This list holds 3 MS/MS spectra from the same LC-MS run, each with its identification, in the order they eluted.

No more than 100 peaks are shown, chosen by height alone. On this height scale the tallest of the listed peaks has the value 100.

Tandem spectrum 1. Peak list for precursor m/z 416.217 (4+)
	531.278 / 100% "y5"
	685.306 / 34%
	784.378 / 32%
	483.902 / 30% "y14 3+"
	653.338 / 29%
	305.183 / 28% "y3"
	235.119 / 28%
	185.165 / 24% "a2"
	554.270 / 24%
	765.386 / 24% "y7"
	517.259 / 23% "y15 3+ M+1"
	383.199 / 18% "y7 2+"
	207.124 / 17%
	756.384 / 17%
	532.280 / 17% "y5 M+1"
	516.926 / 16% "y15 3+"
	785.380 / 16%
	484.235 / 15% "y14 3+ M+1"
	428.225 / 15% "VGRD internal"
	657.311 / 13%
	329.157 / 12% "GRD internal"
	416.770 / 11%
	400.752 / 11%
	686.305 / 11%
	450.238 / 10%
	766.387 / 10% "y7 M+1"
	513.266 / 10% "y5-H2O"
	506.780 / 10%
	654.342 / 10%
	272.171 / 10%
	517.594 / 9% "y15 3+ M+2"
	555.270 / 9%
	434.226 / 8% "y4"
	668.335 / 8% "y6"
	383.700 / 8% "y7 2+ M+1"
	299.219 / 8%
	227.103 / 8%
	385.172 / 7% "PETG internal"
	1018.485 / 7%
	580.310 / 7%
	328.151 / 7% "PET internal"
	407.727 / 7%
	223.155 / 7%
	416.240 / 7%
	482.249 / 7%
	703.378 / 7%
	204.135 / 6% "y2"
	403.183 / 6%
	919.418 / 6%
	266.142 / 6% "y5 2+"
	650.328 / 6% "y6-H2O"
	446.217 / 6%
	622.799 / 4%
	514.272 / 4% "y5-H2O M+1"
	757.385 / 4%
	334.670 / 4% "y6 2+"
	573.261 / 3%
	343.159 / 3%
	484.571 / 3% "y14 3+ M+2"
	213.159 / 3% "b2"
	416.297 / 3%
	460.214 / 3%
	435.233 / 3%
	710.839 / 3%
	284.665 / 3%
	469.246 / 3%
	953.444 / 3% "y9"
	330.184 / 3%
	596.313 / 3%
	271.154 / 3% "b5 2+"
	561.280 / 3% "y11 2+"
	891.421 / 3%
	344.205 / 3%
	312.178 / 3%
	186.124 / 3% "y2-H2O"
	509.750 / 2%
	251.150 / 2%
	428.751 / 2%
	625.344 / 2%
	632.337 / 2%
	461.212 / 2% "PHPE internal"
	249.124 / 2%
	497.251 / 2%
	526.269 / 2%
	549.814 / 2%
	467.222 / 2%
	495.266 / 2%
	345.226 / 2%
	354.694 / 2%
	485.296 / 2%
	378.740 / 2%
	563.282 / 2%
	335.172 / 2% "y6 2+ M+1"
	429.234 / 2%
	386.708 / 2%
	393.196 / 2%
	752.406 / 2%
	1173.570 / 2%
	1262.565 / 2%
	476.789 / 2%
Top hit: IVGRDPAGMPHPETGK
Assignment confidence: very high
Modified residues: none

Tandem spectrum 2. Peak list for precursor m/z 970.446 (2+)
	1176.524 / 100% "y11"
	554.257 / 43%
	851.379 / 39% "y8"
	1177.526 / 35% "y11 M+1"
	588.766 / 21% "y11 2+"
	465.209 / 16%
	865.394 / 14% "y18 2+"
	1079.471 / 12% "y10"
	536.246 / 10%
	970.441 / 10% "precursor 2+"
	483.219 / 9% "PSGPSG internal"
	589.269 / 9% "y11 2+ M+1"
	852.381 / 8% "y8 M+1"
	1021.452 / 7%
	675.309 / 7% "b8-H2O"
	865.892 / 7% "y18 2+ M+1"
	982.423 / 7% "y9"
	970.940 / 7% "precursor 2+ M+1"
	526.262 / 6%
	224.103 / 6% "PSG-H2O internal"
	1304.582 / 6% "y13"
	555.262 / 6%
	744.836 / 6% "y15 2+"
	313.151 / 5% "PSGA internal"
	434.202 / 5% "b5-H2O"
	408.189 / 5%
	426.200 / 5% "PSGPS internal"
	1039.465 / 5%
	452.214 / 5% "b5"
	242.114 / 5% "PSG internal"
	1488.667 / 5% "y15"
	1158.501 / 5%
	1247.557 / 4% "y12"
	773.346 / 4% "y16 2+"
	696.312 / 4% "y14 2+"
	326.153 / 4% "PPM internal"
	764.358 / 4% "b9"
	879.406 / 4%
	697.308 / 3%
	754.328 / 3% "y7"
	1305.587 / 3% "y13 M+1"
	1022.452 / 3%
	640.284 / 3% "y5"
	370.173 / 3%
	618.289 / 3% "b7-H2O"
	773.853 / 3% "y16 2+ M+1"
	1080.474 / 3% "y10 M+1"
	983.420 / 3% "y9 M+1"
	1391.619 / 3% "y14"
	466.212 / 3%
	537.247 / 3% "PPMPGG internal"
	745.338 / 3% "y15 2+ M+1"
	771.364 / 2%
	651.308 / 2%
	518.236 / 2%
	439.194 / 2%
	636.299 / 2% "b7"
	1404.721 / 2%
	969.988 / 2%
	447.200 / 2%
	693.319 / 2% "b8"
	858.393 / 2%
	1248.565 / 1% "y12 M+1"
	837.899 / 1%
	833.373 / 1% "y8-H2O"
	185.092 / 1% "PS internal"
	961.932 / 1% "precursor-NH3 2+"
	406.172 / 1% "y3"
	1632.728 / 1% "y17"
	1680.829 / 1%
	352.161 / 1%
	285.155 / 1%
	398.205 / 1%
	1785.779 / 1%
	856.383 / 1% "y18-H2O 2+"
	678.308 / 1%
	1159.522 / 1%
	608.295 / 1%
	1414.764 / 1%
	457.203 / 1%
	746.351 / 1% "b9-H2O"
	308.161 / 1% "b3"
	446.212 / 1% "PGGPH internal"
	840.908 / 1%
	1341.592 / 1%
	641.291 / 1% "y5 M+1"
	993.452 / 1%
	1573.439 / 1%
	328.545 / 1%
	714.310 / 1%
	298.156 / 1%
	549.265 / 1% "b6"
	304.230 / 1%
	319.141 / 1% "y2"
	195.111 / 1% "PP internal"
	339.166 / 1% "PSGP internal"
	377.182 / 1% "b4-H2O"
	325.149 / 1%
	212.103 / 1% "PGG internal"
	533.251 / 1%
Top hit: [Gln->pyro-Glu]-QVPSGPSGAPPMPGGPHSYH
Assignment confidence: very high
Modified residues: cyclisation to pyroglutamate on the N-terminus

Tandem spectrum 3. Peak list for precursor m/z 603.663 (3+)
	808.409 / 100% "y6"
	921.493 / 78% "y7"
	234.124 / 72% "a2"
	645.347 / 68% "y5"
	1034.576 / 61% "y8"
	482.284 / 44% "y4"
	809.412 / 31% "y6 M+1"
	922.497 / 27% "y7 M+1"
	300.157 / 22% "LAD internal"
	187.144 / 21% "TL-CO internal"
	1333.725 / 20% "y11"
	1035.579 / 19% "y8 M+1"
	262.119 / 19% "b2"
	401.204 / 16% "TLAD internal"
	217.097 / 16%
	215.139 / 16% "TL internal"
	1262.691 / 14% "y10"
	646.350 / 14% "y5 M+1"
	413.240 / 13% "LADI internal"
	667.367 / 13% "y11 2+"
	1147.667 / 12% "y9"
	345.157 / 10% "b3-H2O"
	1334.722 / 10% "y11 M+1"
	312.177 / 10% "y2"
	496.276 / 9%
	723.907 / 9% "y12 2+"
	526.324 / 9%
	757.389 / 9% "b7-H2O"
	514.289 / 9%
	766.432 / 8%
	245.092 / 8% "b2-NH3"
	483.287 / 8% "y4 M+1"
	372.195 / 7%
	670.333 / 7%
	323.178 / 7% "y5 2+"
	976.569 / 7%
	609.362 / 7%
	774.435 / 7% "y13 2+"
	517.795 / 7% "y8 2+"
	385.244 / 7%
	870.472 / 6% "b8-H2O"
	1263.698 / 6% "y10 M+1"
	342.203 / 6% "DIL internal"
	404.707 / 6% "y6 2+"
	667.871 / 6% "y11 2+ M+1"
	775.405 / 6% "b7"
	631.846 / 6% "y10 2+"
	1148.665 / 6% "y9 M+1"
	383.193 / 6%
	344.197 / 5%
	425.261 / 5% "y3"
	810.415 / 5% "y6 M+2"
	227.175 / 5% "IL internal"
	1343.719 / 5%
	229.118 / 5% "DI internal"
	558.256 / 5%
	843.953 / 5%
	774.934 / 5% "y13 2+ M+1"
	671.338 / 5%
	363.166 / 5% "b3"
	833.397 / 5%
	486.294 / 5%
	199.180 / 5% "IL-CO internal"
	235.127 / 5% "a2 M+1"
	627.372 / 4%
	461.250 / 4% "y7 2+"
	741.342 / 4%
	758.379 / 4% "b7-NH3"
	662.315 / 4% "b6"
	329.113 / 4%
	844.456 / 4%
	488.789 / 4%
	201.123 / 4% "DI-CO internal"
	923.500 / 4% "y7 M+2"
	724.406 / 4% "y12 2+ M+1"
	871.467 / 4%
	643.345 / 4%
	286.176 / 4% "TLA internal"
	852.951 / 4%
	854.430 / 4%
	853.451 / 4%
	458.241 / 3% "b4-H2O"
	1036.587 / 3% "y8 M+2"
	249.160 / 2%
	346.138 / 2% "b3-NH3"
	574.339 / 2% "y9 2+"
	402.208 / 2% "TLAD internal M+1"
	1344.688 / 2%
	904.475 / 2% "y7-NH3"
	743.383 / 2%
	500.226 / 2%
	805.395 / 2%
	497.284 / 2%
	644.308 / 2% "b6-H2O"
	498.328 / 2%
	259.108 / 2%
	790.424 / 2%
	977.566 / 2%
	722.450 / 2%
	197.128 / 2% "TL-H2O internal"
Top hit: NFTLADILLYYGLHR
Assignment confidence: very high
Modified residues: none

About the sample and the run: organism=Homo sapiens. Ion dissociation was performed by HCD.